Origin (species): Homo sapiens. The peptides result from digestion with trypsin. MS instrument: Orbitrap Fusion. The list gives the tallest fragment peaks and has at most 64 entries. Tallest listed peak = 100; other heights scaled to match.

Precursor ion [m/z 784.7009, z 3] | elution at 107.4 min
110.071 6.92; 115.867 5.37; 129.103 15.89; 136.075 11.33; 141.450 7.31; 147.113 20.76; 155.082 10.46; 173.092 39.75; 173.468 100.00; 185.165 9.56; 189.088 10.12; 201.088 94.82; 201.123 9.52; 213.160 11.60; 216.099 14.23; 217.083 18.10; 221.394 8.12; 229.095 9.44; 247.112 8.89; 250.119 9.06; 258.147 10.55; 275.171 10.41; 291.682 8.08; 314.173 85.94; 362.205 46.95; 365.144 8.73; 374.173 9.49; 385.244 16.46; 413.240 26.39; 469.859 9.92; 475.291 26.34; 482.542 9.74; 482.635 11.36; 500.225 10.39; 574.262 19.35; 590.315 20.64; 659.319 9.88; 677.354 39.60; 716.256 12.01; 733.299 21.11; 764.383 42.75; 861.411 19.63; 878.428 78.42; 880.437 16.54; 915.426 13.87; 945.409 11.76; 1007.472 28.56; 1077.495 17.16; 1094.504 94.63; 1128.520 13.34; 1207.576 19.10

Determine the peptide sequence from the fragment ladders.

Precursor m/z 784.7009 at 3+ works out to 2351.081 Da neutral mass.

Beginning at water plus a proton (19.018), read the y ions from the C-terminus:
y1 147.113: +128.095 = K
y2 275.171: +128.058 = Q
y3 362.205: +87.034 = S
y4 475.291: +113.086 = L/I
y5 590.315: +115.024 = D
y6 677.354: +87.039 = S
y7 764.383: +87.029 = S
y8 878.428: +114.045 = N
y9 1007.472: +129.044 = E
y10 1094.504: +87.032 = S
y11 1207.576: +113.072 = L/I
Between the last y ion and the whole peptide (MH+): 1144.51 = an unread stretch

The b series goes from the N-terminus, and its starting value is a proton (1.007):
b2 201.088: +200.081 = perhaps A + E (order unknown)
b3 314.173: +113.085 = L/I
b4 413.240: +99.067 = V
b5 574.262: +161.022 = C(+58.01)
b? 915.426: +341.164 = an unread stretch

The complement of y 1207.576 lies 230.09 from b 915.426: perhaps E + T, or M + V (order unknown)

Partial sequence: <gap 200.081>LVC[Carboxymethyl]<gap 341.164><gap 230.09>LSENSSDLSQK. Leu and Ile weigh the same, so both are written L.

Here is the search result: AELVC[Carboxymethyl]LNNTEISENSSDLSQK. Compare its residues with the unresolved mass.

200.081 Da is AE, whose residues add up to 200.080.
341.164 Da is LNN, whose residues add up to 341.170.
230.09 Da is TE, whose residues add up to 230.090.
Peptide mass: 2351.080 Da (calculated).

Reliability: 99%
Fragment ions:
y1: 147.113
y2: 275.171
y3: 362.205
y4: 475.291
y5: 590.315
y6: 677.354
y7: 764.383
y8: 878.428
y9: 1007.472
y10: 1094.504
y11: 1207.576
b2: 201.088
b3: 314.173
b4: 413.240
b5: 574.262
b8: 915.426
y1-H2O: 129.103
y2-NH3: 258.147
y8-NH3: 861.411
a2: 173.092
a4: 385.244
int. LV-CO: 185.165
int. SE-CO: 189.088
int. IS: 201.123
int. LV: 213.160
int. NT: 216.099
int. SE: 217.083
int. NN: 229.095